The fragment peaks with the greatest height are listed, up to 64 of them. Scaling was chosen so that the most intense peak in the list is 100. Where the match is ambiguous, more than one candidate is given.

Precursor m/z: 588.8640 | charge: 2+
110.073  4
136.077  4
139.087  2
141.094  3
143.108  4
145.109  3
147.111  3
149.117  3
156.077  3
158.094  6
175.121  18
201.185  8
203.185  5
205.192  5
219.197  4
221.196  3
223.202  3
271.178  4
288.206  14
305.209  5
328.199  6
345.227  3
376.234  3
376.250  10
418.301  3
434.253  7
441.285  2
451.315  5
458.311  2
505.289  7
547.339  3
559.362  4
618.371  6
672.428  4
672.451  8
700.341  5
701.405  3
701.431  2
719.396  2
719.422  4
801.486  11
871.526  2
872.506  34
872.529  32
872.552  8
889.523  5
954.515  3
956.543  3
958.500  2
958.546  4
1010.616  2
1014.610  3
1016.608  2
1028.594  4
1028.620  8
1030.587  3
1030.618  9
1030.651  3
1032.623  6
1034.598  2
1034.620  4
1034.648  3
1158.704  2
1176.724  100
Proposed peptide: (+304.21)-AELTLGLR
How sure: 99%
PTMs: an iTRAQ 8-plex tag on the N-terminus
Formula: C45[13C]7H93N14[15N]O15
Intensity explained: 48%
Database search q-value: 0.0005
Protein match: Calponin-homology (CH) domain-containing protein (SMTN, A0ABI7ZSC8)
Residues: 486-493
Organism: Felis catus
Observed mass: 1175.713 Da
Peaks accounted for: 175.121 -> y1 | 288.206 -> y2 | 345.227 -> y3 | 458.311 -> y4 | 559.362 -> y5 | 672.451 -> y6 | 801.486 -> y7 | 376.250 -> b1 | 505.289 -> b2 | 618.371 -> b3 | 719.422 -> b4 | 889.523 -> b6 | 158.094 -> y1-NH3 | 271.178 -> y2-NH3 | 328.199 -> y3-NH3 | 441.285 -> y4-NH3 | 701.405 -> b4-H2O | 871.526 -> b6-H2O | 1176.724 -> precursor

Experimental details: The material is from Felis catus. enzyme=trypsin. Measurements were performed with TripleTOF 5600 as the instrument.